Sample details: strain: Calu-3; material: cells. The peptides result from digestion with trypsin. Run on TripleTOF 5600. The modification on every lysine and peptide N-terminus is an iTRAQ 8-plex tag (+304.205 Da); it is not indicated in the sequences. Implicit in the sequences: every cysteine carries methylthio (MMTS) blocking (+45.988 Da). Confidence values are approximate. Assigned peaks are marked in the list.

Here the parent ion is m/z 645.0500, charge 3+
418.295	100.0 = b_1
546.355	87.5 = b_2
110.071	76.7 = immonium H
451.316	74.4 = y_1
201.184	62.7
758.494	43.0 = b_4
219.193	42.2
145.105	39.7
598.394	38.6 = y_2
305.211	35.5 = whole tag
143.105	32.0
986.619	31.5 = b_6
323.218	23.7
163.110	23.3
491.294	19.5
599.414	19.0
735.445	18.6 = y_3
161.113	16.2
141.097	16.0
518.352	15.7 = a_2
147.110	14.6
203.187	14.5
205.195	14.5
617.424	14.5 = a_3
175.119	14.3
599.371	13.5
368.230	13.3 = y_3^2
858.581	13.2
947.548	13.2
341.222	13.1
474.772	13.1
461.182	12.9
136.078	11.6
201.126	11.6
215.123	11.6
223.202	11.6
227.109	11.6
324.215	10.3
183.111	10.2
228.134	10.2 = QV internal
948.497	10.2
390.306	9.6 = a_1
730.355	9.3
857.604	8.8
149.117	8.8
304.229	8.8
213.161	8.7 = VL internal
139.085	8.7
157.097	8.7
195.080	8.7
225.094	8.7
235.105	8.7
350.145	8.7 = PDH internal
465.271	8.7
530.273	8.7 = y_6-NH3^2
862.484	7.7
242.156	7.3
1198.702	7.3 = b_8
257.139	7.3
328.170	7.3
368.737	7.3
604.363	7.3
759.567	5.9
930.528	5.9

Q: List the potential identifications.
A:
1. IQVLVEPDHFK 0.99

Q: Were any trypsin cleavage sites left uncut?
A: None present.

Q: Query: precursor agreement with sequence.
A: The calculated value is m/z 645.0504, and the resulting error is -0.6 ppm.

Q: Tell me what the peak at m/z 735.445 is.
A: That's y_3 at m/z 735.445, in other words the last 3 residues (HFK), charge 1+.

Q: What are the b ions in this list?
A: b1, b2, b4, b6 and b8.